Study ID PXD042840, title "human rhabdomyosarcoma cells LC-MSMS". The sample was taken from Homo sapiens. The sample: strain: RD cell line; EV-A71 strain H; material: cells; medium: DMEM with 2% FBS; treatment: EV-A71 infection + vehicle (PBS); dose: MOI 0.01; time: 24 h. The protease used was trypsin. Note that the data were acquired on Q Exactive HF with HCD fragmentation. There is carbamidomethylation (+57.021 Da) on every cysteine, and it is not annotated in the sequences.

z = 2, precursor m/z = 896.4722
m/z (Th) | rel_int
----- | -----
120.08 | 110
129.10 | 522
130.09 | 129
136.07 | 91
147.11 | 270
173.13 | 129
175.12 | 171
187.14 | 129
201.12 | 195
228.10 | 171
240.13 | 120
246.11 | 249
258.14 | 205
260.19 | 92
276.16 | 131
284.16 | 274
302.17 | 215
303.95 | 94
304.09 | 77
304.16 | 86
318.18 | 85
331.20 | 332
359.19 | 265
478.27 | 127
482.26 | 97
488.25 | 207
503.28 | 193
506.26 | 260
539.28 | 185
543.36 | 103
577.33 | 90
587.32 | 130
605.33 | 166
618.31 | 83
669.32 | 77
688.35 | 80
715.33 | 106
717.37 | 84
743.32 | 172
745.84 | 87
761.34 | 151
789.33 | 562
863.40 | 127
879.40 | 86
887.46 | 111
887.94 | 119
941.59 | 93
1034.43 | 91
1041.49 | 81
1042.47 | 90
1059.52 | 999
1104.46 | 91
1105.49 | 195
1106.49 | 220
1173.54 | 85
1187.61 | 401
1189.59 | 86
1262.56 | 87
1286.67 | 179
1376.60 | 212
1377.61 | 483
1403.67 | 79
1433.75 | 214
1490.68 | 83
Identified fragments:
y1	147.11
y2	276.16
y4	503.28
y5	618.31
y7	863.40
y9	1059.52
y10	1187.61
y11	1286.67
y12	1433.75
y12++	717.37
b3	246.11
b4	359.19
b5	506.26
b6	605.33
b13	1403.67
y1-H2O	129.10
y1-NH3	130.09
y2-H2O	258.14
y9-H2O	1041.49
y9-NH3	1042.47
b3-H2O	228.10
b5-H2O	488.25
b6-H2O	587.32
a4	331.20
a5	478.27
parent-H2O++	887.46
parent-NH3++	887.94
internal-GIF	318.18
F immonium	120.08
Peptide call: TSGIFVKPVNMDNLEK
Est. probability: 99%
Not ruled out: n/a
Mods: none
Theoretical neutral mass: 1790.9237 Da
Error: +3.4 ppm
Bond coverage: 11 of 15
Protein's organism: Homo sapiens